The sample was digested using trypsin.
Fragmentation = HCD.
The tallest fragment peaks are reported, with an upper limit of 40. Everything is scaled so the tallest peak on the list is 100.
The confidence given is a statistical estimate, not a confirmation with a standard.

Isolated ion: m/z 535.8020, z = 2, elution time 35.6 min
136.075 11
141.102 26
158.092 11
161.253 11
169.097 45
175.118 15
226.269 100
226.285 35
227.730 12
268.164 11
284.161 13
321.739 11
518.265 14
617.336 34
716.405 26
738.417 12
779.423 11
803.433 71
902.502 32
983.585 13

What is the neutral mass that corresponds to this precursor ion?
From (m/z − 1.00728) × 2 we get 1069.589 Da.

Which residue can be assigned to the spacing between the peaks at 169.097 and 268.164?
The peaks are 99.067 apart, matching valine (V) with residue mass 99.068.

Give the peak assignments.
141.102 -> a2, 158.092 -> y1-NH3, 169.097 -> b2, 175.118 -> y1, 268.164 -> b3, 284.161 -> internal PVS, 518.265 -> y5, 617.336 -> y6, 716.405 -> y7, 803.433 -> y8, 902.502 -> y9

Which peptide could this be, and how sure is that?
APVSVVTGANR - very high, 99%